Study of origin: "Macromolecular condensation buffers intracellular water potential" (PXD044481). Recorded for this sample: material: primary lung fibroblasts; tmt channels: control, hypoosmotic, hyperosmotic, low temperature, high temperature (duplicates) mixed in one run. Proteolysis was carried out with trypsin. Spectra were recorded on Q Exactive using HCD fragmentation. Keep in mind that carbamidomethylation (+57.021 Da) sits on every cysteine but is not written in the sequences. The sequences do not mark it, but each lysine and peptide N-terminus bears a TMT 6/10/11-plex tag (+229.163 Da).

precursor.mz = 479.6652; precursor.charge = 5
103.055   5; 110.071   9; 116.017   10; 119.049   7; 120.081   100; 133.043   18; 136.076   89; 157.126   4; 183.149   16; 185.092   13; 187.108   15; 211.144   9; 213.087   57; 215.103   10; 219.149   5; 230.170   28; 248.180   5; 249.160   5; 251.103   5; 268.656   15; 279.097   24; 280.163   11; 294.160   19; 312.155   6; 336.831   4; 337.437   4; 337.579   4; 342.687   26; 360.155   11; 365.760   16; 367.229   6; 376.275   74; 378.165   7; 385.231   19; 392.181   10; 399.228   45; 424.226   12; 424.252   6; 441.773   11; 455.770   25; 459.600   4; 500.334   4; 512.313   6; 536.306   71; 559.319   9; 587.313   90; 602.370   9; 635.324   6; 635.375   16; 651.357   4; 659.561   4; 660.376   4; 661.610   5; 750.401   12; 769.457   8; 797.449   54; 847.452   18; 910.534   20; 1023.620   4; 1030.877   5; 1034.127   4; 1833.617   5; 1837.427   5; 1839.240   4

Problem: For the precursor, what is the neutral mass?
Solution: 2393.290 Da [(m/z − 1.00728) × 5].

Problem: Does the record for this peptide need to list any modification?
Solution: Nope.

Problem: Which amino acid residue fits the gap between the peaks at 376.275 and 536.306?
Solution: Spacing 160.031 -> cysteine (C) with carbamidomethylation, residue mass 160.031.

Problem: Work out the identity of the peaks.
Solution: 376.275 y1 +K, 536.306 y2 +C, 268.656 y2 2+, 635.375 y3 +V, 750.401 y4 +D, 847.452 y5 +P, 424.226 y5 2+, 367.229 b1 +H, 424.252 b2 +G, 587.313 b3 +Y, 294.160 b3 2+, 342.687 b4 2+ +P, 797.449 b5 +L, 399.228 b5 2+, 910.534 b6 +I, 455.770 b6 2+, 1023.620 b7 +L, 512.313 b7 2+, 651.357 b9 2+ +YD, 559.319 a3, 769.457 a5, 183.149 int PL-CO, 185.092 int PD-CO, 187.108 int DV-CO, 211.144 int PL, 213.087 int PD, 215.103 int DV, 251.103 int YD-CO, 279.097 int YD, 312.155 int PDV, 360.155 int FPD, 378.165 int YDV, 392.181 int LYD, 110.071 immonium H, 120.081 immonium F, 133.043 immonium C(cam), 136.076 immonium Y, 230.170 intact tag

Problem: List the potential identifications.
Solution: HGYPLILYDVFPDVCK
Conf.: 99%
Other possibilities: none

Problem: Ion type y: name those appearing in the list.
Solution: y1, y2, y3, y4 and y5.

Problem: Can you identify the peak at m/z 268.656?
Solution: The peak at m/z 268.656 belongs to y2 2+, i.e. the last 2 residues (CK), charge 2+.

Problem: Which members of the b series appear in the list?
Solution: b1, b2, b3, b4, b5, b6, b7 and b9.

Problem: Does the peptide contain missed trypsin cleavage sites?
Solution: Missed cleavages: none.